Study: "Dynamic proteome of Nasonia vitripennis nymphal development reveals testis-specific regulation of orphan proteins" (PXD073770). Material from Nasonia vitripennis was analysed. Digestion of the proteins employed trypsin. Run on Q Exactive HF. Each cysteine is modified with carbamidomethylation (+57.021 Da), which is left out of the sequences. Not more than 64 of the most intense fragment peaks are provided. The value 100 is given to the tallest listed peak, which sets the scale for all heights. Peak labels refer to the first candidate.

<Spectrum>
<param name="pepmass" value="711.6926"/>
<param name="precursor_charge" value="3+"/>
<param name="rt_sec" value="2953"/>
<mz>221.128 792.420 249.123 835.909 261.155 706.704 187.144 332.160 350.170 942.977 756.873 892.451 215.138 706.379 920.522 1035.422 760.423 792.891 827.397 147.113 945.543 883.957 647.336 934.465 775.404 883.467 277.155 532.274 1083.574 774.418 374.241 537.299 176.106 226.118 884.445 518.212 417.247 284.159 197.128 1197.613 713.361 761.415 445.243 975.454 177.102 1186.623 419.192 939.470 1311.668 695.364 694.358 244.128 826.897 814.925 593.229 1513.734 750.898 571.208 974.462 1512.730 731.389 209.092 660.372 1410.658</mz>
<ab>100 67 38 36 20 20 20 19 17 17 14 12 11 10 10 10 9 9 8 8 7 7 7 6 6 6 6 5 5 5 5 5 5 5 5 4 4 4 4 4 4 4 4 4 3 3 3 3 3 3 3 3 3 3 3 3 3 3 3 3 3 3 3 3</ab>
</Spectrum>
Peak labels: 147.11 y1 +K; 261.16 y2 +N; 374.24 y3 +I; 537.30 y4 +Y; 695.36 y6 +GT; 792.42 y7 +P; 920.52 y8 +K; 1083.57 y9 +Y; 1197.61 y10 +N; 1311.67 y11 +N; 713.36 y12^2+ +N; 1512.73 y13 +S; 756.87 y13^2+; 835.91 y15^2+ +SA; 892.45 y16^2+ +L; 942.98 y17^2+ +T; 249.12 b2 +TF; 350.17 b3 +T; 244.13 y2-NH3; 774.42 y7-H2O; 775.40 y7-NH3; 647.34 y11-H2O^2+; 826.90 y15-H2O^2+; 827.40 y15-NH3^2+; 934.47 y17-NH3^2+; 332.16 b3-H2O; 445.24 b4-H2O; 532.27 b5-H2O; 221.13 a2; 187.14 internal TL-CO; 197.13 internal TL-H2O; 215.14 internal TL; 277.16 internal YI; 419.19 internal PGTY; 1513.73 y13 isotope
Matches:
1) TFTLSASNNNYKPGTYINK [confident]
Protein: chitinase (100117528, A0A7M7H4J2)
Protein positions: 279-297
Observed mass: 2132.056 Da
Stretches of unproven order: T1-F2, S5-A6, G14-T15